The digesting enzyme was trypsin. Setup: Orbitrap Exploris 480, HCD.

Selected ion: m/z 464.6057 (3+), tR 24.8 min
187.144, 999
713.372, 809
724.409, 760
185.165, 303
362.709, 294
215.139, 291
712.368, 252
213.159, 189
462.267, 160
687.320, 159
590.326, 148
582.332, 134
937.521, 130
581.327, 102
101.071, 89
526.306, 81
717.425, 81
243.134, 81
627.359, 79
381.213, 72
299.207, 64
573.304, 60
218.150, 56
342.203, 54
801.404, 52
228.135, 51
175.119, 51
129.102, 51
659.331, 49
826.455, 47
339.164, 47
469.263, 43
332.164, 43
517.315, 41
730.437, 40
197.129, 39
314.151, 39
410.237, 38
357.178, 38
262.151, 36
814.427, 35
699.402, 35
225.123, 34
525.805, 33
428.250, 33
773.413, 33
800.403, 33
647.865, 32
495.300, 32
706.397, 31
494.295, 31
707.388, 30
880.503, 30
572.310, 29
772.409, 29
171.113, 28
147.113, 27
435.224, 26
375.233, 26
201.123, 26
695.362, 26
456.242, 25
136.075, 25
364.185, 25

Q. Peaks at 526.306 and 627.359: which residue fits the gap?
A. The interval measures 101.053 and matches threonine (T), residue mass 101.048.

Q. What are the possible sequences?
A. VLELGGVPTTHIR
Assignment confidence: 0.99

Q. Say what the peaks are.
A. y1 (175.119) | y4 (526.306) | y5 (627.359) | y6 (724.409) | y6²⁺ (362.709) | y8 (880.503) | y9 (937.521) | y9²⁺ (469.263) | y10²⁺ (525.805) | y11²⁺ (590.326) | b2 (213.159) | b3 (342.203) | y6-H2O (706.397) | y6-NH3 (707.388) | y11-H2O²⁺ (581.327) | b5-H2O (494.295) | a2 (185.165) | int LGG (228.135) | int ELGG (357.178)
Probable second peptide in the scan: GWRDTAIQSLSR, charge 3, m/z 463.91; its peaks: y2 (262.151) | y3 (375.233) | y4 (462.267) | b6 (687.320) | b7 (800.403)